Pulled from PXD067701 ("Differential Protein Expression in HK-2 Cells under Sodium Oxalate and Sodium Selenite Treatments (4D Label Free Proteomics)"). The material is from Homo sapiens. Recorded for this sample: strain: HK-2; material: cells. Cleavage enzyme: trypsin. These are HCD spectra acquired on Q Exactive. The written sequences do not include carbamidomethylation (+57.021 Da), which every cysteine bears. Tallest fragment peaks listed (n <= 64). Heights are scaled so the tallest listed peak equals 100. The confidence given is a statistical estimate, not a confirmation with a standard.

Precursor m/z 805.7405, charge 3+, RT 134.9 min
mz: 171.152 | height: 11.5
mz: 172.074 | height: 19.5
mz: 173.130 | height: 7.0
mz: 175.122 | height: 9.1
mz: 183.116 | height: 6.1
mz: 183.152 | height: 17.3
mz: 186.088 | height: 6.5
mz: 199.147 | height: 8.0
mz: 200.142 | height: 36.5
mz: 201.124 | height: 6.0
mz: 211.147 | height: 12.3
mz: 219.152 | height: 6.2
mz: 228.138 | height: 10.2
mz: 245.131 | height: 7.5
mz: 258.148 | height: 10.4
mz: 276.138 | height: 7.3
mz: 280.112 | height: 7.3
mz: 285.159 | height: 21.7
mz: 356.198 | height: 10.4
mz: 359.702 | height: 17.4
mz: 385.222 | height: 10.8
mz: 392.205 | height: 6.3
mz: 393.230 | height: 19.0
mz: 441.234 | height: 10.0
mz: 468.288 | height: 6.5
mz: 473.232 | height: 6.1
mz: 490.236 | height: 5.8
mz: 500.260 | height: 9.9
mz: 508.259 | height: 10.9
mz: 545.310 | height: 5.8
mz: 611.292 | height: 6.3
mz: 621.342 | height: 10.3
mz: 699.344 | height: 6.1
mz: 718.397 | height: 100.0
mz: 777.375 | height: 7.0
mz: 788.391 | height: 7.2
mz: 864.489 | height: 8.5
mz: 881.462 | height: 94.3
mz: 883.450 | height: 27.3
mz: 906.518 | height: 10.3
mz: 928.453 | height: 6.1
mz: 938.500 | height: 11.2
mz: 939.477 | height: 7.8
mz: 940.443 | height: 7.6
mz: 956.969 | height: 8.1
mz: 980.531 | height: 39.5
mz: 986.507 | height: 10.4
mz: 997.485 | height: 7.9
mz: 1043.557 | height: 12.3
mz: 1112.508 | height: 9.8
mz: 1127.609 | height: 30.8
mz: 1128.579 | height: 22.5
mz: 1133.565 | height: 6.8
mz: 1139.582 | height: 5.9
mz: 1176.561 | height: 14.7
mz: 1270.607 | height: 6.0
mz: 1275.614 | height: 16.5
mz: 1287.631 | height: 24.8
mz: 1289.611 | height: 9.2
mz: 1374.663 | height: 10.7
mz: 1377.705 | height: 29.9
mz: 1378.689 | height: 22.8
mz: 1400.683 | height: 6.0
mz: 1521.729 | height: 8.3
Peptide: GNLASGGAAGATSLCFVYPLDFAR - near certain, 99%
Molecular formula: C107H163N29O33S; Theoretical neutral mass: 2414.1689 Da; Explained intensity: 61%; Bond coverage: 14 of 23; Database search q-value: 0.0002; Measured neutral mass: 2414.200 Da; Stretches of unproven order: G1-N2, S5-A9, G10-T12, S13-L14, F22-A23
Fragment ions: y6 718.397 | y7 881.462 | y8 980.531 | internal NL-CO 200.142 | y9 1127.609 | y10 1287.631 | b14 1128.579 | b3 285.159 | b2 172.074 | y3 393.230 | y6²⁺ 359.702 | internal PL-CO 183.152 | internal PL 211.147 | y4 508.259 | b4 356.198 | y5 621.342 | internal NL 228.138 | y7²⁺ 441.234 | y1 175.122 | b13-H2O 997.485 | internal SL-CO 173.130 | internal GGA 186.088 | b8-NH3 611.292 | b9 699.344 | internal SL-H2O 183.116 | b12 928.453 | b15-H2O 1270.607 | internal SL 201.124